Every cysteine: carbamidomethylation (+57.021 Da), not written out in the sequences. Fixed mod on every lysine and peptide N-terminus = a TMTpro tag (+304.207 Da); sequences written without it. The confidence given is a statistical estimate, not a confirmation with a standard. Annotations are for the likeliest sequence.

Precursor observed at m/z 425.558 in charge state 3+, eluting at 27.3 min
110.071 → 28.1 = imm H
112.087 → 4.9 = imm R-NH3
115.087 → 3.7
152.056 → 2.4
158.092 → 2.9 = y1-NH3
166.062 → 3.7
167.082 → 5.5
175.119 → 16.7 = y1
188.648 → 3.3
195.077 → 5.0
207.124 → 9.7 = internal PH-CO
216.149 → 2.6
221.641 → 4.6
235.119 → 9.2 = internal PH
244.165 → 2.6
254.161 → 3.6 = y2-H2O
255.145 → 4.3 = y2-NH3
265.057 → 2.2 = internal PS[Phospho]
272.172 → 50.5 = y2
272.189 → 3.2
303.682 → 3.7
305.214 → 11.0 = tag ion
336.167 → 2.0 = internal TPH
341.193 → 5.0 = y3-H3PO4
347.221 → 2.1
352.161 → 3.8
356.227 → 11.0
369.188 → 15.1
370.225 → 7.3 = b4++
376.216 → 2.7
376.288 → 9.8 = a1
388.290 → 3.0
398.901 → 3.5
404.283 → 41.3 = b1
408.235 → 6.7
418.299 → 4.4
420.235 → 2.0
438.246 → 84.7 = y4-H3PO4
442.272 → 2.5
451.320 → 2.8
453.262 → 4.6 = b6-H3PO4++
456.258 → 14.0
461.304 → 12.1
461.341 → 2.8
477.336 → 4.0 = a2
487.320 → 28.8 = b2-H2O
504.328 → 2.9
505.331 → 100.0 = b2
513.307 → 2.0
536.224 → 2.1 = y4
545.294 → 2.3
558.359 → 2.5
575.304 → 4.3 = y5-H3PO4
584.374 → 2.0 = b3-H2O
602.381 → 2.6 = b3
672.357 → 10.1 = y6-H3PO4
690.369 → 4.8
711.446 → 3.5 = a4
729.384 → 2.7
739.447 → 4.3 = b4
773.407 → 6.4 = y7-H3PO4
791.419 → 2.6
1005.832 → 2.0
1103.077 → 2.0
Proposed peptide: VTPHPS[Phospho]PR
Match probability: 0.99
Mods: phosphorylation on S6; Monoisotopic mass: 1273.6505 Da; Protein match: Serine/threonine-protein kinase BRSK2 (BRSK2, Q8IWQ3); Protein's organism: Homo sapiens; Neutral mass: 1273.652 Da; Order not fixed by the main ion series: P5-S6

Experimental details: Organism of origin: Homo sapiens. Recorded for this sample: strain: HEC-50B; material: cells; time: 12 days culture; extract: phosphopeptides (Fe-NTA enrichment); mixed conditions: wild type and MAPK14 knockout, 2D monolayer and 3D spheroid; fraction: 4. The peptides result from digestion with trypsin. Acquisition: HCD on Orbitrap Exploris 480.